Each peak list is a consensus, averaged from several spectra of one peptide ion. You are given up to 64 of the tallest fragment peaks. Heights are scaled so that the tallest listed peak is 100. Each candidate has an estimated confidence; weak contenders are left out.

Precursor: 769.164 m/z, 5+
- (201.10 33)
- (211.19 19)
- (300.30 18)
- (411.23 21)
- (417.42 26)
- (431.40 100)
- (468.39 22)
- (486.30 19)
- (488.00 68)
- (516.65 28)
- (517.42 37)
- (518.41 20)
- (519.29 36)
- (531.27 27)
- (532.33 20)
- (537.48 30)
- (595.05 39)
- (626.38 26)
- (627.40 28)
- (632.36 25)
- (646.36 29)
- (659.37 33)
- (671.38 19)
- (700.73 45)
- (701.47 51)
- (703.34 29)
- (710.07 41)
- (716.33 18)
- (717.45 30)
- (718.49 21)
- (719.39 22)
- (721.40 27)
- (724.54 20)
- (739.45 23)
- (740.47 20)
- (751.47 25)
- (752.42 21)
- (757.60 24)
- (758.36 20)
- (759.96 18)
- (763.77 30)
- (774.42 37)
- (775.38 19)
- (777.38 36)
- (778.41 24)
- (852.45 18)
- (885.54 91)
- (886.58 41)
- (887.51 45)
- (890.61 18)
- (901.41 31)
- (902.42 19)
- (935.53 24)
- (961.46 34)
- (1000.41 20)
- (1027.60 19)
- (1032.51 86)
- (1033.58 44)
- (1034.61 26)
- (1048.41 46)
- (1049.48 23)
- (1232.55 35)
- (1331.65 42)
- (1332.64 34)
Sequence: AEVMDVANAVLDGTDAVM[+15.9949]LSAETAAGQYPSETVAAMAR
Probability: 90%
Lower-ranked matches: nothing close
Chemical formula: C160H261N43O60S3
Monoisotopic mass: 3840.7856 Da
Bonds covered: 10 of 37
Protein match: Pyruvate kinase II (pykA, P21599)
Location: 299-336
Taxon: Escherichia coli
Order taken from the database: A1-E2, M4-A7, N8-A9, L11-D15, A16-Y28, S30-E31, T32-V33, A34-R38
Fragment ions: 201.10 (b2), 300.30 (b3), 468.39 (y9 2+), 519.29 (y5), 716.33 (b7), 719.39 (y7), 751.47 (b15 2+), 901.41 (b9), 902.42 (b9 isotope), 935.53 (y9), 1000.41 (b10), 1032.51 (y10), 1033.58 (y10 isotope)

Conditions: Species of origin: Escherichia coli. Fragmentation was done with HCD. Fragment masses are of low resolution, good to about 0.5 m/z.